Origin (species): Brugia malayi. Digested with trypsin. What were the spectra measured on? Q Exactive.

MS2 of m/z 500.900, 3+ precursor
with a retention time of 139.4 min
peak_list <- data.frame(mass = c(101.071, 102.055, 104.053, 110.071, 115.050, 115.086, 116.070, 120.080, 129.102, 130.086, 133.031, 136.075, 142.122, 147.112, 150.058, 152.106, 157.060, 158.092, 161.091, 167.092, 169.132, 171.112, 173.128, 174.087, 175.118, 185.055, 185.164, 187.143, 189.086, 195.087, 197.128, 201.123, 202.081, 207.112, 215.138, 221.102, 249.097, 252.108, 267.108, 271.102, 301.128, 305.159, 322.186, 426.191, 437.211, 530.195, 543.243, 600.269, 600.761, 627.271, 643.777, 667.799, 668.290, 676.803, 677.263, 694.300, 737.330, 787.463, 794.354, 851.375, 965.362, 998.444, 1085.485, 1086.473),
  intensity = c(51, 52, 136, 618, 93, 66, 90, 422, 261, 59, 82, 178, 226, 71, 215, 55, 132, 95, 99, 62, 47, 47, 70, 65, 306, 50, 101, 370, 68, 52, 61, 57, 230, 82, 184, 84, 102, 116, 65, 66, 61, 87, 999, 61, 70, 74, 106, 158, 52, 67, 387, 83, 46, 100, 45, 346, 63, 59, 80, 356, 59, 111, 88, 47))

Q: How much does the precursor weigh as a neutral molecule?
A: Take the m/z, subtract 1.00728, multiply what remains by 3, and you get 1499.678 Da.

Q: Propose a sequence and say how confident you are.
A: ITSNSFGGHYDFR
Probability correct: 0.99

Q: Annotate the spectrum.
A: immonium H (110.071), internal-GG (115.050), immonium F (120.080), immonium Y (136.075), y1-NH3 (158.092), internal-TS-CO (161.091), internal-GH-CO (167.092), internal-SN-CO (174.087), y1 (175.118), a2 (187.143), internal-TS (189.086), internal-GH (195.087), b2-H2O (197.128), internal-SN (202.081), b2 (215.138), internal-GGH (252.108), internal-HY (301.128), y2-NH3 (305.159), y2 (322.186), y7^2 (426.191), y3 (437.211), y9^2 (543.243), y4 (600.269), y11^2 (643.777), y12^2 (694.300), y5 (737.330), y6 (794.354), y7 (851.375), y8 (998.444)

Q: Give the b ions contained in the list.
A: b2.

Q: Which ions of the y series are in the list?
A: y1, y2, y3, y4, y5, y6, y7, y8, y9, y11 and y12.